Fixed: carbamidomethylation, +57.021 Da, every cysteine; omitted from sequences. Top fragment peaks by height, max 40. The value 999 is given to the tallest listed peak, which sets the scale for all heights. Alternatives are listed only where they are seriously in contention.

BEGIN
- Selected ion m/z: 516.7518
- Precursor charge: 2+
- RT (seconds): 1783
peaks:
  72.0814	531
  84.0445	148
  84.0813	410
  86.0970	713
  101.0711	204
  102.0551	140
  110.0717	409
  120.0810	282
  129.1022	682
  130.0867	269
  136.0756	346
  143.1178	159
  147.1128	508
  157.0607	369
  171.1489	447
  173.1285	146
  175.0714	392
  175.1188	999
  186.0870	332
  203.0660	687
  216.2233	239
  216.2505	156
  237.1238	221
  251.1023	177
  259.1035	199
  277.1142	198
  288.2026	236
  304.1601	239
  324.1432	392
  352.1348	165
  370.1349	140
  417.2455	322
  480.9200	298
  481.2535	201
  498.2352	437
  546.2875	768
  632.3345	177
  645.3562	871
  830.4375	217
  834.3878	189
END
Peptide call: SDGQVELER
Estimated probability: 99%
Close rivals: none
PTMs: none
Bonds covered: 6 of 8
From protein: Hsp90 co-chaperone Cdc37 (Cdc37, Q61081)
Species: Mus musculus
Observed mass: 1031.489 Da
Order taken from the database: S1-D2, G3-Q4
Labelled peaks:
175.12 → y1
304.16 → y2
417.25 → y3
546.29 → y4
645.36 → y5
830.44 → y7
203.07 → b2
370.13 → b4-18
175.07 → a2
186.09 → GQ internal
72.08 → immonium V
84.04 → immonium E-18
86.10 → immonium L/I
101.07 → immonium Q
102.06 → immonium E

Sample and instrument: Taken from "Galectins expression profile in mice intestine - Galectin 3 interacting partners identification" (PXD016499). Taxon: Mus musculus. Digestion of the proteins employed trypsin. Ion dissociation was performed by HCD.